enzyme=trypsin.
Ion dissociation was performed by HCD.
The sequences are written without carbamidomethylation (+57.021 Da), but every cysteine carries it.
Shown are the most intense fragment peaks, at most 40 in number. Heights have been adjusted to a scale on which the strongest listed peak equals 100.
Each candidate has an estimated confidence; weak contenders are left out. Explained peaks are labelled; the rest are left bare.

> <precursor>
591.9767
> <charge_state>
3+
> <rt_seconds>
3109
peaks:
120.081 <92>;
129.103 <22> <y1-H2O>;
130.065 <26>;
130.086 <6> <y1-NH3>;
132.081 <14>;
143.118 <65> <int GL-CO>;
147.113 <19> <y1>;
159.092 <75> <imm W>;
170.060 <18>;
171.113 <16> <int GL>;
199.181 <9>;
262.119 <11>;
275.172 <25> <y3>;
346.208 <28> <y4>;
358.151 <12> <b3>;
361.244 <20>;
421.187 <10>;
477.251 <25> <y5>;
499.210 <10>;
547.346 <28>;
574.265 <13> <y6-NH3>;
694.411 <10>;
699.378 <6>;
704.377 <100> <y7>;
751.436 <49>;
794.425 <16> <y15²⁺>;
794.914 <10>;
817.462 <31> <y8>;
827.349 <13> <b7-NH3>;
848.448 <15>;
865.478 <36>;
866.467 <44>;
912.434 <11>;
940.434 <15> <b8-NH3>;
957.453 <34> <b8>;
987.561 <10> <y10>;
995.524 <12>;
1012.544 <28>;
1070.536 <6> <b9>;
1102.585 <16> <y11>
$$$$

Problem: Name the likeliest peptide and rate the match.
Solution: WGNWKDGLILNMAGAK (0.99)

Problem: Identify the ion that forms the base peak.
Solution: The peak at m/z 704.377 belongs to y7, i.e. the last 7 residues (LNMAGAK), charge 1+.